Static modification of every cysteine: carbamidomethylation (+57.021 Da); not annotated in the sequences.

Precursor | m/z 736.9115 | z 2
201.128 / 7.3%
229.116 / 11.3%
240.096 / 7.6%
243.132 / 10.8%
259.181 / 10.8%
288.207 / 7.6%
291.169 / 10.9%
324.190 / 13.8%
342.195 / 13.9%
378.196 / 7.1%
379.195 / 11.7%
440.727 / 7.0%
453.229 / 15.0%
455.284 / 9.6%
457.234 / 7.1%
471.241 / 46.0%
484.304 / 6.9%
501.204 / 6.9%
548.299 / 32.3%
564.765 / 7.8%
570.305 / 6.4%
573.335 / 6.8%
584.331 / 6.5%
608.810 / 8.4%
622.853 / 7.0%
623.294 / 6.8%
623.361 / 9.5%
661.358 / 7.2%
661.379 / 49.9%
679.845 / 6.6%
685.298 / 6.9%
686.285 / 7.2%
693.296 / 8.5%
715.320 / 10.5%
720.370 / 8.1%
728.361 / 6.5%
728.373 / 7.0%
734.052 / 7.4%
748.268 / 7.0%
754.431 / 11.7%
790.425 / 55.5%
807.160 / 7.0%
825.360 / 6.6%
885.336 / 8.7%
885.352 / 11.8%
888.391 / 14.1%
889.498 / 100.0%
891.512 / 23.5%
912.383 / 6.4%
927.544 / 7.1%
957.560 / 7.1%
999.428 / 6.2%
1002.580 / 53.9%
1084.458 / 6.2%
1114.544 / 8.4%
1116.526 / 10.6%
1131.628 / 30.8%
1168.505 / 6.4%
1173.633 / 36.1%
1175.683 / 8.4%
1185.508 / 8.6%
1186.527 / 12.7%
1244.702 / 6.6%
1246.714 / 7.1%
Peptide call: EVLEIVELGISGSK (confidence 99%)
Molecular formula: C65H113N15O23
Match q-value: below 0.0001
Species: Homo sapiens
Measured neutral mass: 1471.808 Da
Residues the ladder does not order: E1-V2, G9-I10, G12-K14
Peaks accounted for: 229.116 [b(2)]; 243.132 [int LE]; 291.169 [y(3)]; 324.190 [b(3)-H2O]; 342.195 [b(3)]; 378.196 [y(4)]; 453.229 [b(4)-H2O]; 455.284 [int VLEI]; 471.241 [b(4)]; 548.299 [y(6)]; 584.331 [b(5)]; 622.853 [y(12)^2]; 661.379 [y(7)]; 790.425 [y(8)]; 889.498 [y(9)]; 1002.580 [y(10)]; 1131.628 [y(11)]; 1244.702 [y(12)]

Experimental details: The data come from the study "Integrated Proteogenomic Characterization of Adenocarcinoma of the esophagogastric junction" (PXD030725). Sample origin: Homo sapiens. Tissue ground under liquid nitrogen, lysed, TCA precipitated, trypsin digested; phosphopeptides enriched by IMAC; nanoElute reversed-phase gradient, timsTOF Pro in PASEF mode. Conditions of this sample: material: esophagogastric junction tissue. Digestion: trypsin.